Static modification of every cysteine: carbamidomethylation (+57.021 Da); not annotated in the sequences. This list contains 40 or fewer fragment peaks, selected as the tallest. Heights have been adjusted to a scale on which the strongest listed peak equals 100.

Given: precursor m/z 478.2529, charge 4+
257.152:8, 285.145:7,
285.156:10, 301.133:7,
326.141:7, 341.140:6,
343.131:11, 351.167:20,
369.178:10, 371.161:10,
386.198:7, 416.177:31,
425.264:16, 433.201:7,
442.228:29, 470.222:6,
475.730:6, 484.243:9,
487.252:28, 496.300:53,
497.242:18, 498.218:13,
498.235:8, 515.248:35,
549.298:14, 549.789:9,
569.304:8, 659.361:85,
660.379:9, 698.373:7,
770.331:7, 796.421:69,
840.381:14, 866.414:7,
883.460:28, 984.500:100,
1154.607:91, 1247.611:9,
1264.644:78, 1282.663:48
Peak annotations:
285.156,int QGV
341.140,b3-18
416.177,b4
425.264,y3
442.228,y7^2
484.243,y8-17^2
487.252,a5
496.300,y4
497.242,b5-18
498.218,b5-17
515.248,b5
549.298,y9^2
569.304,y10-17^2
659.361,y5
698.373,y12^2
796.421,y6
866.414,y7-17
883.460,y7
984.500,y8
1154.607,y10
1264.644,y11-18
1282.663,y11
Best match: TEQGVIQGLTSHYAHLR (confidence 99%)
Order not shown by the fragments: T1-G4, H15-R17

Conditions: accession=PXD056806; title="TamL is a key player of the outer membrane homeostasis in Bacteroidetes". Derived from Flavobacterium johnsoniae. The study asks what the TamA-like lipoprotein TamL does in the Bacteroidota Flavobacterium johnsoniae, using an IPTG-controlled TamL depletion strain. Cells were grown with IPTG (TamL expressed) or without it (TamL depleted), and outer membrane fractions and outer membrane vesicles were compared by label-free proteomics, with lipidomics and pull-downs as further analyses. Sample conditions: medium: CYE medium. The peptides result from digestion with trypsin. The peptides were measured on timsTOF Pro.